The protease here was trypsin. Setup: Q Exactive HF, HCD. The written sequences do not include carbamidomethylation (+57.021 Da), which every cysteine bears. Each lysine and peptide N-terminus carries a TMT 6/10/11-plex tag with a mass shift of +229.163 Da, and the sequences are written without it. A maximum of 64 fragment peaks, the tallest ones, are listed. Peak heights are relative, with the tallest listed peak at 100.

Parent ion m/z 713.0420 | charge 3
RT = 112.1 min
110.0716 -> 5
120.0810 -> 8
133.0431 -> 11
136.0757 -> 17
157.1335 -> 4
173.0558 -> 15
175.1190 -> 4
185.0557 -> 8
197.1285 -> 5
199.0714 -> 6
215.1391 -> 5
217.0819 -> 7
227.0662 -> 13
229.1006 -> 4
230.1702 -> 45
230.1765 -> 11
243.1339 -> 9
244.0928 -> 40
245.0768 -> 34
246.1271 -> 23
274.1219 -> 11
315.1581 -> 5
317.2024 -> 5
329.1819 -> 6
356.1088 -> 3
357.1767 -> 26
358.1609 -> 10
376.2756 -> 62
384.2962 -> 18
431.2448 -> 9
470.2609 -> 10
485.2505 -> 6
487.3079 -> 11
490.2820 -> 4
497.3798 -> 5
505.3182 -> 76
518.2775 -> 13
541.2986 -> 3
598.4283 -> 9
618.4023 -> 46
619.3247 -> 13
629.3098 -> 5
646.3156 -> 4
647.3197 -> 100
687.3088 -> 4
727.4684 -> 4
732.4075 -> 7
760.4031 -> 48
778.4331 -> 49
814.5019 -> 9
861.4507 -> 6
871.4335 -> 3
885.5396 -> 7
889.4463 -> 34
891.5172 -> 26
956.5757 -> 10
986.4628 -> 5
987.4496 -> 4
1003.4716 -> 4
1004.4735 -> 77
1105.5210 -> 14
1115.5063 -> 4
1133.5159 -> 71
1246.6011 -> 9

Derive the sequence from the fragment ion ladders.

The precursor at m/z 713.0420, charge 3+, has a neutral mass of 2136.104 Da.

Stepping through the y ions from the C-terminus, beginning from water plus a proton (19.018):
y1 376.2756: +357.2578 = K(+229.16)
y2 505.3182: +129.0426 = E
y3 618.4023: +113.0841 = L/I
y4 778.4331: +160.0308 = C(+57.02)
y5 891.5172: +113.0841 = L/I
Step from the last y ion to MH+: 1245.59 = a gap that this step does not resolve

b ions, from the N-terminus, starting at a proton (1.007):
b1 317.2024: +316.1951 = S with the terminal +229.16
b2 431.2448: +114.0424 = N
b3 518.2775: +87.0327 = S
b4 647.3197: +129.0422 = E
b5 760.4031: +113.0834 = L/I
b6 889.4463: +129.0432 = E
b7 1004.4735: +115.0272 = D
b8 1133.5159: +129.0424 = E
b9 1246.6011: +113.0852 = L/I

The peptide comes out as SNSELEDEILCLEK, calculated mass 2136.103 Da. The steps do not tell L from I, so the letters chosen there are not shown by the ladders.

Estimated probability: 99%
Labelled peaks: {"133.0431": "imm C(cam)", "199.0714": "int(SE-18)", "215.1391": "int(EL-28)", "217.0819": "int(SE)", "227.0662": "int(ED-18)", "230.1702": "intact tag", "243.1339": "int(EL)", "245.0768": "int(ED)", "246.1271": "int(LC-28)", "274.1219": "int(LC)", "317.2024": "b1", "358.1609": "int(LED)", "376.2756": "y1", "431.2448": "b2", "487.3079": "y2-18", "490.2820": "a3", "505.3182": "y2", "518.2775": "b3", "618.4023": "y3", "619.3247": "a4", "629.3098": "b4-18", "647.3197": "b4", "732.4075": "a5", "760.4031": "b5", "778.4331": "y4", "861.4507": "a6", "871.4335": "b6-18", "889.4463": "b6", "891.5172": "y5", "986.4628": "b7-18", "987.4496": "b7-17", "1004.4735": "b7", "1105.5210": "a8", "1115.5063": "b8-18", "1133.5159": "b8", "1246.6011": "b9"}